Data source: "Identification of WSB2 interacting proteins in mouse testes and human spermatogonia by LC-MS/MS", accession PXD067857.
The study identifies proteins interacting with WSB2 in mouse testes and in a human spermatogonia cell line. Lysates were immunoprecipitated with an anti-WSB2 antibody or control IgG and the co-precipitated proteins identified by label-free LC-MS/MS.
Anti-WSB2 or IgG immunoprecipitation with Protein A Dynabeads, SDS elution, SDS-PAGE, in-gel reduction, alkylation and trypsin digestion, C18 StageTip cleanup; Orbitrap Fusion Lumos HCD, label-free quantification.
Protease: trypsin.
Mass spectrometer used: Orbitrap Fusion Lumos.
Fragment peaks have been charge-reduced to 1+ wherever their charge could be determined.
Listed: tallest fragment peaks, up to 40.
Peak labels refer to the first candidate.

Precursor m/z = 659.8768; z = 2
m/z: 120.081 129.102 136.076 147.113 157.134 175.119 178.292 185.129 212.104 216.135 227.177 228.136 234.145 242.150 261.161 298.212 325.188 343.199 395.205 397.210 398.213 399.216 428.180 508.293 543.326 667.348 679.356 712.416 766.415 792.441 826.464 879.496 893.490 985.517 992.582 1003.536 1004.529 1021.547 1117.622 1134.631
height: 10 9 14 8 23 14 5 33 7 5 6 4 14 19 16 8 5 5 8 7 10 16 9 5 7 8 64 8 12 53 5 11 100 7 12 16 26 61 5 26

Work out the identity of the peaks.
- 893.49: y(8)
- 679.36: y(6)
- 1021.55: y(9)
- 792.44: y(7)
- 185.13: b(2)
- 1134.63: y(10)
- 1004.53: y(9)-17
- 157.13: a(2)
- 242.15: internal LQ
- 1003.54: y(9)-18
- 136.08: imm(Y)
- 175.12: y(1)
- 395.21: y(3)
- 298.21: b(3)
- 227.18: internal LL
- 343.20: internal LQT
- 325.19: internal LQT-18
- 508.29: y(4)
- 1117.62: y(10)-17
- 228.14: internal NL

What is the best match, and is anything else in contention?
ALLQTLGNLGYR - confident, 99%

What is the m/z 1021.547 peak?
The peak at m/z 1021.547 belongs to y(9), i.e. the last 9 residues (QTLGNLGYR), charge 1+.

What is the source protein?
Gag-Pol polyprotein (gag-pro-pol, G4V4Z1, Mus musculus), residues 899 to 910 (other genes whose proteins hold it: 2).

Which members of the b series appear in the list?
b2 and b3.

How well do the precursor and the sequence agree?
With a calculated m/z of 659.8775, the error comes to -1.1 ppm.